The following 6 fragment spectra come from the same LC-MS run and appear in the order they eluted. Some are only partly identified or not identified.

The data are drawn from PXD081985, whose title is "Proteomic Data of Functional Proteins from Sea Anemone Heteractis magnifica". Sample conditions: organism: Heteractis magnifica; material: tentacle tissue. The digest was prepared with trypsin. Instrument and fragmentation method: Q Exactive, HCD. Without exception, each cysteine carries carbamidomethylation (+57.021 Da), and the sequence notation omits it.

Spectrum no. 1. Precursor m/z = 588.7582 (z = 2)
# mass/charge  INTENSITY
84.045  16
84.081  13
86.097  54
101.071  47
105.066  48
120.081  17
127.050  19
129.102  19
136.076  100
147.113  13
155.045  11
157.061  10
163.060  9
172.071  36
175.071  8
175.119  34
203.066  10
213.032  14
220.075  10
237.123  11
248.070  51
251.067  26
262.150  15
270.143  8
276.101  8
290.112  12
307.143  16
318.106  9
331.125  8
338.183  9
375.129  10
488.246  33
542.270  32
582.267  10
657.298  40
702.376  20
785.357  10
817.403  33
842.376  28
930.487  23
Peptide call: GNYGQN[Deamidated]GFYR [secure, 99%]
Fragment annotation: 84.05 is immonium Q-NH3, 101.07 is immonium Q, 120.08 is immonium F, 136.08 is immonium Y, 155.05 is b2-NH3, 172.07 is b2, 175.12 is y1, 307.14 is a3, 318.11 is b3-NH3, 338.18 is y2, 375.13 is b4-NH3, 542.27 is y4, 657.30 is y5, 785.36 is y6, 842.38 is y7

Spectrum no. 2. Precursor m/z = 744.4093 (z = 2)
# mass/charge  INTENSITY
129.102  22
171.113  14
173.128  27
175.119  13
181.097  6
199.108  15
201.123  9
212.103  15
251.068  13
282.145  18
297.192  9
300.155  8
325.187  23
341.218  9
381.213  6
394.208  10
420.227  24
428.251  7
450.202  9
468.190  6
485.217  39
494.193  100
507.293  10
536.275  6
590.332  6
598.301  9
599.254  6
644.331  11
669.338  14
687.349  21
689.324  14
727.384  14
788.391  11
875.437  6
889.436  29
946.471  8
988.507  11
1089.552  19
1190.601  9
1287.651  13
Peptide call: AIKDLAWSPDSKR as its M+1 isotope [favoured, 70%]
Fragment annotation: 175.12 is y1, 428.25 is b4, 875.44 is y7, 946.47 is y8

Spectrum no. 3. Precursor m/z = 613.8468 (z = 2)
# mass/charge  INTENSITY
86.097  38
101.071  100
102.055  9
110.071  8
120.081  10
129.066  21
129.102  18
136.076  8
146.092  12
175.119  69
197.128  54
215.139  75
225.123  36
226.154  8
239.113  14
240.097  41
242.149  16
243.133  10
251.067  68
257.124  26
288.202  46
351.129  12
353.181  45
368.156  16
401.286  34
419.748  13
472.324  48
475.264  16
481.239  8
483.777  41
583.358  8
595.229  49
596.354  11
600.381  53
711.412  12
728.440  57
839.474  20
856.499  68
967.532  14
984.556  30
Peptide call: no confident match

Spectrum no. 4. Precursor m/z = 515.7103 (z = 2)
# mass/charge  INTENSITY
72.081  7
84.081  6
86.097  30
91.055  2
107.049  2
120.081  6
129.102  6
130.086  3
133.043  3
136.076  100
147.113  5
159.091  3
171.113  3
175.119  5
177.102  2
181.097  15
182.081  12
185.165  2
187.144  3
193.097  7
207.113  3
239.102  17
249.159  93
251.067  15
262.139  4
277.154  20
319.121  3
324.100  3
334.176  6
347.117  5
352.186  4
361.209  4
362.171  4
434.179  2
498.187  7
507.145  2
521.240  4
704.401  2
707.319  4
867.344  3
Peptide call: YCWCVDK [probable, 95%]
Fragment annotation: 72.08 is immonium V, 84.08 is immonium K-NH3, 129.10 is y1-H2O, 130.09 is y1-NH3, 133.04 is immonium C(cam), 136.08 is immonium Y, 147.11 is y1, 159.09 is immonium W, 262.14 is y2, 324.10 is b2, 361.21 is y3, 434.18 is y6²⁺, 507.15 is internal-CWC, 521.24 is y4, 707.32 is y5, 867.34 is y6

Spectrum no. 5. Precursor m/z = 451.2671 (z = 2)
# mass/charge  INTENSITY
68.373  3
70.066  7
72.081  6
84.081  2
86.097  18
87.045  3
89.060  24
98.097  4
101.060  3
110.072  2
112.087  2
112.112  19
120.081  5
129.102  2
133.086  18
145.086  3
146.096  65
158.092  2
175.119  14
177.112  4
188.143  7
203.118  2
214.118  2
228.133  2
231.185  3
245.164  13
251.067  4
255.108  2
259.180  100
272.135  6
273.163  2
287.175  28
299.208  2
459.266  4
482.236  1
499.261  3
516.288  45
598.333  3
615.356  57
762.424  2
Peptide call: [Delta:H(2)C(2)]-LFVGGLNR [probable, 85%]
Fragment annotation: 72.08 is immonium V, 86.10 is immonium L/I, 112.09 is immonium R-NH3, 112.11 is a1, 120.08 is immonium F, 158.09 is y1-NH3, 175.12 is y1, 214.12 is internal-VGG, 228.13 is internal-LN, 259.18 is a2, 272.14 is y2-NH3, 287.18 is b2, 459.27 is y4, 499.26 is y5-NH3, 516.29 is y5, 598.33 is y6-NH3, 615.36 is y6, 762.42 is y7

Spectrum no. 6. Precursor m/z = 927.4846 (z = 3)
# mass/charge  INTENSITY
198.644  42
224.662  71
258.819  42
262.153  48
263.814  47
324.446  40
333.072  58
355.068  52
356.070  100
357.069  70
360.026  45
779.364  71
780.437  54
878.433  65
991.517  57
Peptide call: no reliable match